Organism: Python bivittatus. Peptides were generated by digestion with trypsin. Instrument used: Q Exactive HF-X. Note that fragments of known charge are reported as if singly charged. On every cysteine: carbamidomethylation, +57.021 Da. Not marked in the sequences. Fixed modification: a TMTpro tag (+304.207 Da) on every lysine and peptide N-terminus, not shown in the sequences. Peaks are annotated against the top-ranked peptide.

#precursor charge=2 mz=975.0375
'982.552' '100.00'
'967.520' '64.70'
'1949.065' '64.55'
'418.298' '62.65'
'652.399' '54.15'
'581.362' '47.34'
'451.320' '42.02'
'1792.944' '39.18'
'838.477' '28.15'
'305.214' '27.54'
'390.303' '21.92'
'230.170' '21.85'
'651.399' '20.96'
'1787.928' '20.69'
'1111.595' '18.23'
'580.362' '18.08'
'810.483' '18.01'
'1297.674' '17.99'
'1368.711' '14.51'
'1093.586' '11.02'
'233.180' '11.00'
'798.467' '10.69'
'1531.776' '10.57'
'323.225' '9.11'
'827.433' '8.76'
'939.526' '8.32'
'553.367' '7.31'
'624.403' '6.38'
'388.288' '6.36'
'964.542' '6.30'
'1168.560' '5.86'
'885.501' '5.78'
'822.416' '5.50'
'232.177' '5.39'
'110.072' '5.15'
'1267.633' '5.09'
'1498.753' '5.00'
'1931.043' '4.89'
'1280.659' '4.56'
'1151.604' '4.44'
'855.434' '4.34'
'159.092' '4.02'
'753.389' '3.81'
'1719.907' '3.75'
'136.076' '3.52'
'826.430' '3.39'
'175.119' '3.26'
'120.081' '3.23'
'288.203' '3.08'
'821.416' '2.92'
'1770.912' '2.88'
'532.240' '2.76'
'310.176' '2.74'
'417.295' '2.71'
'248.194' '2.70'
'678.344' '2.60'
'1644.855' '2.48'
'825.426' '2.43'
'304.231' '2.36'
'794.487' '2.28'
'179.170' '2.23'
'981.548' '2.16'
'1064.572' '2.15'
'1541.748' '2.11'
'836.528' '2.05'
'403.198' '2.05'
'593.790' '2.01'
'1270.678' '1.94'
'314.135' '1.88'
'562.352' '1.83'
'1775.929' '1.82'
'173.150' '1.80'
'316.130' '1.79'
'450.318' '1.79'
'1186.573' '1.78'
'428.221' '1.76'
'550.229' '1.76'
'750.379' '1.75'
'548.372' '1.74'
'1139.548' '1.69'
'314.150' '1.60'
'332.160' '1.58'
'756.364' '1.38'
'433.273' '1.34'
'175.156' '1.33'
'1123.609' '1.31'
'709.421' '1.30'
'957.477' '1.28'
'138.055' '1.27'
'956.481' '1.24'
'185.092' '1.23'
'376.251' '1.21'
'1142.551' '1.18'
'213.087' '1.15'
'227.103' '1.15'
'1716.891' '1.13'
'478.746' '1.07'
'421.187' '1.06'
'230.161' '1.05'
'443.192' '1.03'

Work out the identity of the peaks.
451.320 y1 +K, 580.362 y2 +E, 651.399 y3 +A, 798.467 y4 +F, 885.501 y5 +S, 982.552 y6 +P, 1111.595 y7 +E, 1297.674 y8 +W, 1368.711 y9 +A, 1531.776 y10 +Y, 418.298 b1 +L, 581.362 b2 +Y, 652.399 b3 +A, 838.477 b4 +W, 967.520 b5 +E, 1064.572 b6 +P, 1151.604 b7 +S, 1498.753 b10 +FAE, 562.352 y2-H2O, 964.542 y6-H2O, 1093.586 y7-H2O, 1280.659 b8-H2O, 390.303 a1, 553.367 a2, 624.403 a3, 810.483 a4, 939.526 a5, 1123.609 a7, 1949.065 prec, 185.092 PS internal, 227.103 EP internal, 314.135 EPS internal, 314.150 PSF-H2O internal, 316.130 WE internal, 332.160 PSF internal, 403.198 PSFA internal, 421.187 YAW internal, 532.240 PSFAE internal, 550.229 YAWE internal, 120.081 immonium F, 136.076 immonium Y, 159.092 immonium W, 305.214 tag ion

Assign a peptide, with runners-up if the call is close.
LYAWEPSFAEK
Confidence: 99%
Lower-ranked matches: -

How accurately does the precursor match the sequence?
A theoretical m/z of 975.0368 puts the error at +0.7 ppm.

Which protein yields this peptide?
Canalicular multispecific organic anion transporter 2 isoform X1 (ABCC3, A0A9F2R112), residues 507 to 517.

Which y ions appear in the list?
y1, y2, y3, y4, y5, y6, y7, y8, y9 and y10.

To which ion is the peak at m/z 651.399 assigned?
m/z: 651.399 | Ion: y3 | Description: the last 3 residues (AEK), charge 1+